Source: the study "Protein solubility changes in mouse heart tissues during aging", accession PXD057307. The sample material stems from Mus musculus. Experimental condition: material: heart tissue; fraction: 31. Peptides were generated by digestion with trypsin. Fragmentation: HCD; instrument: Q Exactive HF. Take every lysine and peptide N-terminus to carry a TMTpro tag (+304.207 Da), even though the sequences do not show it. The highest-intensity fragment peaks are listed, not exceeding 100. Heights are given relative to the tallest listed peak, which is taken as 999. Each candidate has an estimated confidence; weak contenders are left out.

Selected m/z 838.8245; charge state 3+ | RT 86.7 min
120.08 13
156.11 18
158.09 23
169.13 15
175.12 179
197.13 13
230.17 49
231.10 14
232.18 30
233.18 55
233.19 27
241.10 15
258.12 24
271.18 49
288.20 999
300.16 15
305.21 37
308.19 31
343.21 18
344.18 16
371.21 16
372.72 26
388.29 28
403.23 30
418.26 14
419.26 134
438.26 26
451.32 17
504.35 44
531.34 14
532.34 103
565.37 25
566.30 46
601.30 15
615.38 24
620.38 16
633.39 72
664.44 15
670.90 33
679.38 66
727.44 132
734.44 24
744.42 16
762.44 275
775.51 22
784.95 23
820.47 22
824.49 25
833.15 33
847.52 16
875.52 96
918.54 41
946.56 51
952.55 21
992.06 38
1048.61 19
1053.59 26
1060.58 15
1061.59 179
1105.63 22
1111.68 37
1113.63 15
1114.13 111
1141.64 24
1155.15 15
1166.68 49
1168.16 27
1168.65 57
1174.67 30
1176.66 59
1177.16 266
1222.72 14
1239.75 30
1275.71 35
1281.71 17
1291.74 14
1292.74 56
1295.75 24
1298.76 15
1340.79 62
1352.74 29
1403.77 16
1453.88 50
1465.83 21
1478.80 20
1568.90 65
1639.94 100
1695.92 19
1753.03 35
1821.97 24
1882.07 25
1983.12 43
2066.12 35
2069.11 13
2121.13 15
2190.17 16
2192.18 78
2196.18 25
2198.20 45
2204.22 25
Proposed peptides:
1. NITEIADLTQKIYDLR - confident
Modifications: only the fixed ones | Molecular formula: C100[13C]14H190N24[15N]4O34 | Calculated monoisotopic mass: 2513.4350 Da | Backbone bonds with an ion: 15 of 15 | From protein: Troponin I, cardiac muscle (Tnni3, P48787) | Location: 122-137 | Organism: Mus musculus | Residues the ladder does not order: none
Explained peaks: 158.09 y1-17, 175.12 y1, 231.10 internal-TE, 271.18 y2-17, 288.20 y2, 300.16 internal-IAD, 305.21 tag ion, 344.18 internal-ITE, 403.23 y3, 419.26 b1, 504.35 a2, 532.34 b2, 566.30 y4, 615.38 b3-18, 620.38 y7(2+), 633.39 b3, 670.90 y8(2+), 679.38 y5, 727.44 y9(2+), 734.44 a4, 744.42 b4-18, 762.44 b4, 775.51 internal-LTQK, 784.95 y10(2+), 820.47 y11(2+), 824.49 internal-KIYD, 833.15 prec-17(3+), 847.52 a5, 875.52 b5, 918.54 b11(2+), 946.56 b6, 992.06 y14(2+), 1048.61 y15(2+), 1061.59 b7, 1105.63 b14-17(2+), 1111.68 y6, 1114.13 b14(2+), 1174.67 b8, 1222.72 y7-17, 1239.75 y7, 1275.71 b9, 1340.79 y8, 1403.77 b10, 1453.88 y9, 1568.90 y10, 1639.94 y11, 1753.03 y12, 1882.07 y13, 1983.12 y14